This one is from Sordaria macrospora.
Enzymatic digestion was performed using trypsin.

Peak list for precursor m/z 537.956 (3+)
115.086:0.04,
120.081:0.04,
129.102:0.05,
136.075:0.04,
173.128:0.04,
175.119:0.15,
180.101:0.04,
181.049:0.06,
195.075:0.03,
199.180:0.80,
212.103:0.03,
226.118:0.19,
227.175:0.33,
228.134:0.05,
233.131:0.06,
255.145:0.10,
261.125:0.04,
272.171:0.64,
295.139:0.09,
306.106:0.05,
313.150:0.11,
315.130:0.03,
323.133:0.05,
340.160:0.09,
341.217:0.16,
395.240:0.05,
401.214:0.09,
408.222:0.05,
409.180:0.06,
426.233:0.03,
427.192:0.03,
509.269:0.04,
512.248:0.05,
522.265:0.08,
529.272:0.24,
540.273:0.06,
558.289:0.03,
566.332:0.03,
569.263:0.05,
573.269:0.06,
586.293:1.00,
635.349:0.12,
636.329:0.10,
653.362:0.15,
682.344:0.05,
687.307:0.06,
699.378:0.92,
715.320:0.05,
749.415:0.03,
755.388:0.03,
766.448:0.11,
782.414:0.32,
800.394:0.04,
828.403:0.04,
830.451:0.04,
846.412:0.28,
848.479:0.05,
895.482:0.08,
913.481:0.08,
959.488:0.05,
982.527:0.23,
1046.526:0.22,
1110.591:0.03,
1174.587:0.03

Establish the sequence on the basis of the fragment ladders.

The 3+ precursor ion, m/z 537.956, has neutral mass 1610.846 Da.

From a start of water plus a proton (19.018), the y ions read from the C-terminal end:
y1 175.119: +156.101 = R
y2 272.171: +97.052 = P
y3 401.214: +129.043 = E
y4 529.272: +128.058 = Q
y5 586.293: +57.021 = G
y6 699.378: +113.085 = L/I
y7 846.412: +147.034 = M(+15.99)
y8 959.488: +113.076 = L/I
y9 1046.526: +87.038 = S
y10 1174.587: +128.061 = Q
Whole peptide (MH+) minus the last y ion: 437.27 = an unassigned stretch

We read the b series from the N-terminus, starting from a proton (1.007):
b2 227.175: +226.168 = a mass that would fit L/I + L/I
b3 341.217: +114.042 = N
b5 566.332: +225.115 = a gap that may be P + Q (this step gives no order)
b6 653.362: +87.030 = S
b7 766.448: +113.086 = L/I
b8 913.481: +147.033 = M(+15.99)

Joining the ladders at b 341.217 and y 1174.587: 97.06 = P

So far the sequence reads [226.168 Da]NPQSLM[Oxidation]LGQEPR, with masses in place of the unread parts. Any L could be I.

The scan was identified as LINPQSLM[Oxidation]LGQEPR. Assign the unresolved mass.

- LI: calculated 226.168, observed 226.168
Calculated mass 1610.845 Da; observed 1610.846 Da.

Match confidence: near certain
Assigned peaks:
y1	175.119
a2	199.180
int NP	212.103
int PQ	226.118
b2	227.175
int IN	228.134
int LM[Oxidation]-CO	233.131
y2-NH3	255.145
int LM[Oxidation]	261.125
y2	272.171
int PQS-H2O	295.139
int PQS	313.150
int GQE	315.130
int NPQ	340.160
b3	341.217
y3	401.214
int PQSL	426.233
int NPQS	427.192
y4-NH3	512.248
y4	529.272
b5	566.332
y5-NH3	569.263
int PQSLM[Oxidation]	573.269
y5	586.293
b6-H2O	635.349
y11++	636.329
b6	653.362
y6	699.378
b7-NH3	749.415
b7	766.448
y7-CH4SO	782.414
y7-H2O	828.403
y7	846.412
b8	913.481
y8	959.488
y9-CH4SO	982.527
y9	1046.526
y10-CH4SO	1110.591
y10	1174.587